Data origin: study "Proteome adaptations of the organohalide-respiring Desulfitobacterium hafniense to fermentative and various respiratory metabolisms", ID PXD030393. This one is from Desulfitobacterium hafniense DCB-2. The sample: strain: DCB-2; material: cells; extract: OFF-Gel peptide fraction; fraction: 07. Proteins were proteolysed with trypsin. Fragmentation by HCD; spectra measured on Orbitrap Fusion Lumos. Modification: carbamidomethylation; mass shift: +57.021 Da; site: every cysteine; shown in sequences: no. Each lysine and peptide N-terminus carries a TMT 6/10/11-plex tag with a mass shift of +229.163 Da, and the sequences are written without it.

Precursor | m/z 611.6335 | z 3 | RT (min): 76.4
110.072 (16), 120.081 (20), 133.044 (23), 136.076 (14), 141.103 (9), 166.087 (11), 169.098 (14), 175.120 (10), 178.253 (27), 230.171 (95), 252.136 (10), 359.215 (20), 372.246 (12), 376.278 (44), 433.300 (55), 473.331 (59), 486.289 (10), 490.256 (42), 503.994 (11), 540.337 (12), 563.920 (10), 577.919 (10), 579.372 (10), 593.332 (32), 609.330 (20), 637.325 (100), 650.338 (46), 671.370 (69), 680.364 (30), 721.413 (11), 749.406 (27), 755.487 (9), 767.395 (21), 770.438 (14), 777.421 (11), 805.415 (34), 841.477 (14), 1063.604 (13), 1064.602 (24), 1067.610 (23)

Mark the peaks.
637.325 b3
230.171 whole tag
433.300 y2
376.278 y1
490.256 b2
805.415 b5
593.332 y3
680.364 y4
133.044 imm(C(cam))
767.395 y5
359.215 b1
120.081 imm(F)
609.330 a3
169.098 internal PA
777.421 a5
141.103 internal PA-CO

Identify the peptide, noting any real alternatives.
{"EMFPATCSSCGK": "almost certain, 99%"}

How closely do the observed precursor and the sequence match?
Referenced to the computed m/z of 611.6297, the error is +6.2 ppm.

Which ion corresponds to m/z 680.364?
m/z: 680.364 | Ion: y4 | Description: the last 4 residues (SCGK), charge 1+

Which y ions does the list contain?
y1, y2, y3, y4 and y5.

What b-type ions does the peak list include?
b1, b2, b3 and b5.